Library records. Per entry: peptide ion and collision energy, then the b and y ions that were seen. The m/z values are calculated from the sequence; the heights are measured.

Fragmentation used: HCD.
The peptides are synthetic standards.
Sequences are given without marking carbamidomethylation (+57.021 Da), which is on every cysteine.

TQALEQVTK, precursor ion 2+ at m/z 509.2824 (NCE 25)
147.113 30 y1
230.114 599 b2
248.160 50 y2
301.151 160 b3
347.229 20 y3
414.235 30 b4
458.759 50 y8^2+
475.287 50 y4
604.330 130 y5
717.414 210 y6
788.451 999 y7

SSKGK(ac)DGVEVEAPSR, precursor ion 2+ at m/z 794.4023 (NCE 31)
175.119 50 y1
303.166 40 b3
359.204 350 y3
360.188 60 b4
430.241 519 y4
530.293 190 b5
559.283 240 y5
645.320 290 b6
658.352 330 y6
707.370 899 y13^2+
787.394 400 y7
886.463 90 y8
930.453 70 b9
943.484 919 y9
1058.511 759 y10
1158.564 90 b11
1228.617 290 y11
1229.601 90 b12
1285.638 999 y12

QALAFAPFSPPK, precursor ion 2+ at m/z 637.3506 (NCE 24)
200.103 387 b2
244.166 32 y2
313.187 451 b3
336.689 64 y6^2+
341.218 419 y3
384.224 193 b4
428.250 97 y4
481.261 64 y9^2+
531.293 64 b5
537.803 64 y10^2+
602.330 64 b6
672.372 902 y6
743.409 870 y7
890.477 999 y8
933.483 32 b9
961.514 741 y9
1074.598 580 y10
1145.635 64 y11

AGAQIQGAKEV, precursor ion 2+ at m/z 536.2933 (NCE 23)
118.086 115 y1
129.066 77 b2
200.103 307 b3
247.129 192 y2
328.162 538 b4
375.224 384 y3
436.745 192 y8^2+
441.246 500 b5
446.261 77 y4
472.264 230 y9^2+
477.754 999 b10^2+
500.775 77 y10^2+
503.282 768 y5
569.304 384 b6
626.326 77 b7
631.341 730 y6
697.363 346 b8
744.425 615 y7
825.458 307 b9
872.484 192 y8
943.521 77 y9
954.500 269 b10
1000.542 77 y10

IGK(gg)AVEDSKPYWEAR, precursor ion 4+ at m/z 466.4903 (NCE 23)
171.113 60 b2
207.129 20 b3^2+
242.648 30 b4^2+
246.156 80 y2
281.143 20 y4^2+
292.182 100 b5^2+
356.703 60 b6^2+
375.199 130 y3
411.201 80 y6^2+
413.251 70 b3
427.535 40 y10^3+
457.733 30 b8^2+
460.558 60 y11^3+
475.248 30 y7^2+
484.288 110 b4
518.764 240 y8^2+
561.278 70 y4
564.950 220 y13^3+
576.278 619 y9^2+
583.356 140 b5
583.957 759 y14^3+
640.799 999 y10^2+
690.333 170 y11^2+
725.852 140 y12^2+
821.394 330 y6

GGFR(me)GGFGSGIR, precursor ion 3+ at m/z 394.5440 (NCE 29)
115.050 100 b2
173.116 20 y3^2+
175.119 220 y1
216.632 80 y4^2+
288.203 110 y2
345.224 529 y3
432.257 420 y4
460.757 80 y9^2+
489.278 999 y5
534.291 310 y10^2+
546.278 300 b6
562.802 70 y11^2+
636.346 90 y6
693.347 100 b7
750.368 130 b8